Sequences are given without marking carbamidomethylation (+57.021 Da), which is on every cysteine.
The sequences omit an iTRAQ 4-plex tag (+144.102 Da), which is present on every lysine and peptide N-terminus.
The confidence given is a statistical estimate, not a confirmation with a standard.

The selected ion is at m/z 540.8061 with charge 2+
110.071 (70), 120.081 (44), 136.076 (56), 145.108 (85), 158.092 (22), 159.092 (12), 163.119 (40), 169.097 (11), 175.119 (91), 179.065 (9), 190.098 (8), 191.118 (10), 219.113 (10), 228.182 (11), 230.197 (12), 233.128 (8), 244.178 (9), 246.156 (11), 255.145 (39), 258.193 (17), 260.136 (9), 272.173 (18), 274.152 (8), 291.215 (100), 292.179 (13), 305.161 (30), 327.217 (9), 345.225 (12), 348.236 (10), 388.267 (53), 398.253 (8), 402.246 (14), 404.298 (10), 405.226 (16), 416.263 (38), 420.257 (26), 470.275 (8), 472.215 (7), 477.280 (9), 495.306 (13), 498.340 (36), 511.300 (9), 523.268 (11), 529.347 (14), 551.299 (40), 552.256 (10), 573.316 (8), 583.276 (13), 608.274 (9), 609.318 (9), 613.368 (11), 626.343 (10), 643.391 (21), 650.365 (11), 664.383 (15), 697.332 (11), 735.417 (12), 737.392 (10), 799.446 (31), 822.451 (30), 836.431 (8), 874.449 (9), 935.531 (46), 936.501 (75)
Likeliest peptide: HWDIIPR [high, 98%]
Modified residues: only the fixed ones
Molecular formula: C48[13C]3H77N14[15N]O11
Error: -2.0 ppm
Explained intensity: 31%
Backbone bonds with an ion: 5 of 6
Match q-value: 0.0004
Protein match: Predicted gene 15229 (Gm15229, A0ABJ3HNY8)
Protein positions: 349-355
Organism: Mus musculus
Measured neutral mass: 1079.598 Da
Peak labels:
- 175.119: y1
- 272.173: y2
- 498.340: y4
- 613.368: y5
- 799.446: y6
- 583.276: b3
- 405.226: b5^2
- 158.092: y1-17
- 255.145: y2-17
- 110.071: imm H
- 159.092: imm W
- 145.108: tag ion

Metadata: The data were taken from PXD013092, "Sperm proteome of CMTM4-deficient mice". The specimen is from Mus musculus. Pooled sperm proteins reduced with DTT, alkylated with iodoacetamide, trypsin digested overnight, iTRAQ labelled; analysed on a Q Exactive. Recorded for this sample: material: sperm; itraq mix: Cmtm4 knockout and wild type. For digestion, trypsin was used. The instrument in this experiment was Q Exactive.